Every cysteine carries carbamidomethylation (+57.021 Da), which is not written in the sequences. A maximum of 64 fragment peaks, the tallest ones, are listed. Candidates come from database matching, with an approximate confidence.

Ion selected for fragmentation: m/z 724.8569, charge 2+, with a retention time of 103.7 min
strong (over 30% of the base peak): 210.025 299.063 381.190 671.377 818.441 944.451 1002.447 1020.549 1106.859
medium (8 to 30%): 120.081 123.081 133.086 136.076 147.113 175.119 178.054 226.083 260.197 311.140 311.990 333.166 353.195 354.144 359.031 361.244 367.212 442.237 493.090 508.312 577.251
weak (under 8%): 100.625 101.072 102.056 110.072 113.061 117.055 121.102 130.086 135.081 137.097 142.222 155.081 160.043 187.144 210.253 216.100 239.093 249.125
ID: ENQGTTFYFTLK
Confidence: 0.99
Formula: C67H97N15O21
Theoretical neutral mass: 1447.6983 Da
Bond coverage: 6 of 11
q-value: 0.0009
Residues the ladder does not order: E1-T6
Explained peaks:
  101.072 imm Q
  102.056 a1
  120.081 imm F
  130.086 y1-NH3
  136.076 imm Y
  147.113 y1
  216.100 a2
  226.083 b2-H2O
  260.197 y2
  354.144 b3-H2O
  361.244 y3
  508.312 y4
  671.377 y5
  818.441 y6

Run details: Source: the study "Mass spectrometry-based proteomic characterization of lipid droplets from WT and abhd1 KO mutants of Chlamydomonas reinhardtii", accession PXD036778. Taxonomy: Chlamydomonas reinhardtii. Experimental condition: material: isolated lipid droplets; treatment: nitrogen starvation; genotype: abhd1-2 knockout. The proteins had been digested by trypsin. These spectra were measured on Q Exactive HF.